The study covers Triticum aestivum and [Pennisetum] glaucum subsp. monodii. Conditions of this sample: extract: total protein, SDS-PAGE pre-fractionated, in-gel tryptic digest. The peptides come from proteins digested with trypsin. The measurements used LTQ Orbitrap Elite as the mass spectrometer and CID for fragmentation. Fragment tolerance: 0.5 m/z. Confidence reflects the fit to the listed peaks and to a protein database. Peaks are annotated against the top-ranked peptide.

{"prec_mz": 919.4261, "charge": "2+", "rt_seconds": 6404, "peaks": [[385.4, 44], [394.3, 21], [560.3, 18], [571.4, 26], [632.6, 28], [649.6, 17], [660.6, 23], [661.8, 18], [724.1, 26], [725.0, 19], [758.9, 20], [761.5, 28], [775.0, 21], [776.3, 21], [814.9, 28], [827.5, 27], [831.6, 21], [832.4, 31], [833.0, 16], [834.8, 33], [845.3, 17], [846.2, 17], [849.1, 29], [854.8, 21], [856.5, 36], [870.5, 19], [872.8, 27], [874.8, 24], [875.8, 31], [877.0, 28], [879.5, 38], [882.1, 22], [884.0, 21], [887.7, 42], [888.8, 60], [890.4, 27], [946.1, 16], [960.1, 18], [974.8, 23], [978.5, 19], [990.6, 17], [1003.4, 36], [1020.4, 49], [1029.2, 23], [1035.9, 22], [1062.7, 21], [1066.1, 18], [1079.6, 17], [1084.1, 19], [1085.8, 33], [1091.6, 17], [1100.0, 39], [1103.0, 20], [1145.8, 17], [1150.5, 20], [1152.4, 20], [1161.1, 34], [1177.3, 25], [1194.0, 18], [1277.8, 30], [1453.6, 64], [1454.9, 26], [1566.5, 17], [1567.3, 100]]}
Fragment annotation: y3 at 385.4; b5 at 660.6; b7 at 832.4; y7 at 875.8; b9 at 1062.7; y11 at 1277.8; b12 at 1453.6
Best candidate: [Acetyl]-M[Oxidation]QNEVGDMVDLYIPR
Estimated probability: 0.95
Could also be: none
Formula: C78H124N20O27S2 | Mass error: -0.5 ppm | Bonds covered: 6 of 14 | Observed mass: 1836.838 Da | Stretches of unproven order: M1-E4, G6-D7, D10-Y12, I13-R15